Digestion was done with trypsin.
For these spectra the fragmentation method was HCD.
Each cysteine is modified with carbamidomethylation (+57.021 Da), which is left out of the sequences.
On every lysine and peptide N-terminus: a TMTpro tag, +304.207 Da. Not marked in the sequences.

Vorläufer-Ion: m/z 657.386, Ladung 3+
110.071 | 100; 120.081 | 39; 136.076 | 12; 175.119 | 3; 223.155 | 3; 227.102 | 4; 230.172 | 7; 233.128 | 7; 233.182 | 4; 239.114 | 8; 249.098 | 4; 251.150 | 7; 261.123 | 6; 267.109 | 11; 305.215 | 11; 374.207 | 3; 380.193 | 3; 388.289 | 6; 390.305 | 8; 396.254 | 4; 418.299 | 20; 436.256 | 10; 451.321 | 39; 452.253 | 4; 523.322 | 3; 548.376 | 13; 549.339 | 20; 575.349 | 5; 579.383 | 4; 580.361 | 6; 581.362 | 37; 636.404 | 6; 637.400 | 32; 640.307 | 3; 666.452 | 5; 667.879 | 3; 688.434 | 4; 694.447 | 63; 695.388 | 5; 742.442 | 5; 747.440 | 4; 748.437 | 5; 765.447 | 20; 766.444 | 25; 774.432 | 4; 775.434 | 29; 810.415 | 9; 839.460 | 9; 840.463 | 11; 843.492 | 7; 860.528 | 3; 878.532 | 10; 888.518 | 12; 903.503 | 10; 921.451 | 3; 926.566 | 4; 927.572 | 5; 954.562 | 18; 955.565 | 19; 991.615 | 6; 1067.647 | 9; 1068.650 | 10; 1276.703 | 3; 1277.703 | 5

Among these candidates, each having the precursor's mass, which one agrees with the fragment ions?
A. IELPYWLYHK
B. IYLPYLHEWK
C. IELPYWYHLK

B
The number of matched b and y ions is 2 for A, 11 for B and 2 for C.

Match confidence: 0.99
Peak identities: [(451.32, "y1+"), (637.40, "y2+"), (766.44, "y3+"), (903.50, "y4+"), (452.25, "y4++"), (1276.70, "y7+"), (418.30, "b1+"), (581.36, "b2+"), (694.45, "b3+"), (954.56, "b5+"), (1067.65, "b6+"), (748.44, "y3-H2O+"), (390.31, "a1+"), (666.45, "a3+"), (926.57, "a5+"), (223.16, "internal LH-CO"), (233.13, "internal PY-CO"), (239.11, "internal HE-CO"), (249.10, "internal HE-H2O"), (251.15, "internal LH"), (261.12, "internal PY"), (267.11, "internal HE"), (374.21, "internal YLP"), (380.19, "internal LHE"), (640.31, "internal PYLHE"), (110.07, "imm(H)"), (136.08, "imm(Y)"), (305.22, "cleaved tag"), (955.57, "b5+ M+1"), (1068.65, "b6+ M+1")]